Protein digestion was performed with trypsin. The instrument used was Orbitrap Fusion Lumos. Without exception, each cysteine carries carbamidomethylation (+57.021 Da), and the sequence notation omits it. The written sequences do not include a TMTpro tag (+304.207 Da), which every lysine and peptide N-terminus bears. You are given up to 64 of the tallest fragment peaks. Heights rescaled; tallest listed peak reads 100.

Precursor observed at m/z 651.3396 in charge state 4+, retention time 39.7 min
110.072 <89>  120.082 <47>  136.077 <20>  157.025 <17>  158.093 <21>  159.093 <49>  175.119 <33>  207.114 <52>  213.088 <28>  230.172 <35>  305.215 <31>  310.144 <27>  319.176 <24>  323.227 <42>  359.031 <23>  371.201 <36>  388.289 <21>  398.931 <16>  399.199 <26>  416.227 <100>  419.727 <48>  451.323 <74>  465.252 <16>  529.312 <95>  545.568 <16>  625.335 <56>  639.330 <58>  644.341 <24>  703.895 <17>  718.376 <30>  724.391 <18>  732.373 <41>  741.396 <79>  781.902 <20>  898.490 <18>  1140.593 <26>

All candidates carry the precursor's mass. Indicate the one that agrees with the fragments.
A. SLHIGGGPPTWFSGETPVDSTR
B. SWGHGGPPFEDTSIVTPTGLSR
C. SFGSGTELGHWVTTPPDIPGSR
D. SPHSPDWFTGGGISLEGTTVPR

C, namely SFGSGTELGHWVTTPPDIPGSR.

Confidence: firm
Ions assigned: 416.227 y4 | 529.312 y5 | 110.072 immonium H | 741.396 y7 | 639.330 b10++ | 159.093 immonium W | 419.727 y8++ | 120.082 immonium F | 732.373 b11++ | 371.201 y7++ | 175.119 y1 | 305.215 cleaved tag | 213.088 internal-PD | 310.144 internal-PPD | 399.199 y4-NH3 | 1140.593 b9 | 644.341 y6 | 319.176 y3 | 158.093 y1-NH3 | 781.902 b12++